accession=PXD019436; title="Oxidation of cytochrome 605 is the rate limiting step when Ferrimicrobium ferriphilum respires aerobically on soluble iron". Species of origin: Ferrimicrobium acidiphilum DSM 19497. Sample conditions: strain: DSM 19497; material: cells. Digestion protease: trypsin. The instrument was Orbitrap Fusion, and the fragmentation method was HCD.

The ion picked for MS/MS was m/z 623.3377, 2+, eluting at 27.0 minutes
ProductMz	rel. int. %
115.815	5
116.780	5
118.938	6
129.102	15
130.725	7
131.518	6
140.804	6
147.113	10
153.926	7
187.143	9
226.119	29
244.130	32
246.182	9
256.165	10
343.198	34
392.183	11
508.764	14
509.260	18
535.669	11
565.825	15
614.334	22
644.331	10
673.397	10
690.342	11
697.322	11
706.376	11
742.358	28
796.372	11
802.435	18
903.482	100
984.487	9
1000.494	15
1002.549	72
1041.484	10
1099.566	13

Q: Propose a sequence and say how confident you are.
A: DKVTEALNEVK
Est. probability: 99%

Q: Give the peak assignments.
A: y(8) (903.482), y(9) (1002.549), b(3) (343.198), b(2) (244.130), b(2)-H2O (226.119), parent-H2O++ (614.334), y(7) (802.435), b(9) (1000.494), y(10)++ (565.825), y(1)-H2O (129.102), b(10) (1099.566), y(1) (147.113), b(6) (644.331), y(2) (246.182)

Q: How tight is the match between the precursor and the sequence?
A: Expected m/z 623.3379; deviation -0.3 ppm.

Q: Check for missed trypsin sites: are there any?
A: 1 skipped, after K2.